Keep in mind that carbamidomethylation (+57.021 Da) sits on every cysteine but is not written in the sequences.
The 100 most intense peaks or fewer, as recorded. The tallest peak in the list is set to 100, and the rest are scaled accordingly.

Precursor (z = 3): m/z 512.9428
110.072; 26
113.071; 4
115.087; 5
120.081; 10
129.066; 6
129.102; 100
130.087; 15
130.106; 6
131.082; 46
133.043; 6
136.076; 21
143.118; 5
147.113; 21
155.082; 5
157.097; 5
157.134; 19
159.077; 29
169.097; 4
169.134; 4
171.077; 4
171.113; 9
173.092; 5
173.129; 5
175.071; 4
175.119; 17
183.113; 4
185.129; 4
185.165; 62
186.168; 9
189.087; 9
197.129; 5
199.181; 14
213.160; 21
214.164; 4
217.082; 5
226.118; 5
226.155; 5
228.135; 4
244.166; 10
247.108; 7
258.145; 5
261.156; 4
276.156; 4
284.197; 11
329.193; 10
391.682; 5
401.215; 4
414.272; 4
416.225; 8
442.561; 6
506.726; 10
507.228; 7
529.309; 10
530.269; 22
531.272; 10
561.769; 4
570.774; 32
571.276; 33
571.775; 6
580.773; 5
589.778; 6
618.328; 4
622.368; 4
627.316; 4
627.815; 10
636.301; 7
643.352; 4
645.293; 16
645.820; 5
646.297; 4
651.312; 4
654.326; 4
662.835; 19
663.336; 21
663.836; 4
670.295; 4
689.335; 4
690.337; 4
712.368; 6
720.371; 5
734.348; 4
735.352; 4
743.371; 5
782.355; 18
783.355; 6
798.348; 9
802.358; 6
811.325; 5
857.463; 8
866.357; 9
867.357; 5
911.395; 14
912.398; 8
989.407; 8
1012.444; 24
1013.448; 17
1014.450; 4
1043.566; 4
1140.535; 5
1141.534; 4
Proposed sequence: LVAIKTEHDNSPGR (prob. 99%)
Mass error: +0.6 ppm | Matched intensity: 45% | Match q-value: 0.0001 | Protein: Plakophilin 3a (PKP3, A0A671U3G5) | Position in protein: 797-810 | Organism: Sparus aurata | Observed mass: 1535.807 Da | Order taken from the database: P12-G13
Assigned peaks:
| m/z | ion |
|---|---|
| 110.072 | immonium H |
| 175.119 | y1 |
| 185.165 | a2 |
| 186.168 | a2 M+1 |
| 213.160 | b2 |
| 214.164 | b2 M+1 |
| 284.197 | b3 |
| 329.193 | y3 |
| 391.682 | y7^2 |
| 414.272 | internal-AIKT |
| 416.225 | y4 |
| 506.726 | y9^2 |
| 507.228 | y9^2 M+1 |
| 530.269 | y5 |
| 531.272 | y5 M+1 |
| 561.769 | y10-H2O^2 |
| 570.774 | y10^2 |
| 571.276 | y10^2 M+1 |
| 571.775 | y10^2 M+2 |
| 627.316 | y11^2 |
| 645.293 | y6 |
| 646.297 | y6 M+1 |
| 654.326 | y12-NH3^2 |
| 662.835 | y12^2 |
| 663.336 | y12^2 M+1 |
| 663.836 | y12^2 M+2 |
| 712.368 | y13^2 |
| 782.355 | y7 |
| 783.355 | y7 M+1 |
| 911.395 | y8 |
| 912.398 | y8 M+1 |
| 1012.444 | y9 |
| 1013.448 | y9 M+1 |
| 1014.450 | y9 M+2 |
| 1140.535 | y10 |
| 1141.534 | y10 M+1 |
Another precursor seems to contribute: AFHNEAQVNPERK, charge 3, m/z 513.93; its peaks: y1 147.113, y4 529.309, y5 643.352, b6 670.295, b7 798.348

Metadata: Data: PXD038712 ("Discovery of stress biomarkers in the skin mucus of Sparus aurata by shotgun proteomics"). Species: Sparus aurata. Conditions of this sample: material: skin mucus; treatment: hypoxia. Cleavage enzyme: trypsin. The instrument used was Q Exactive.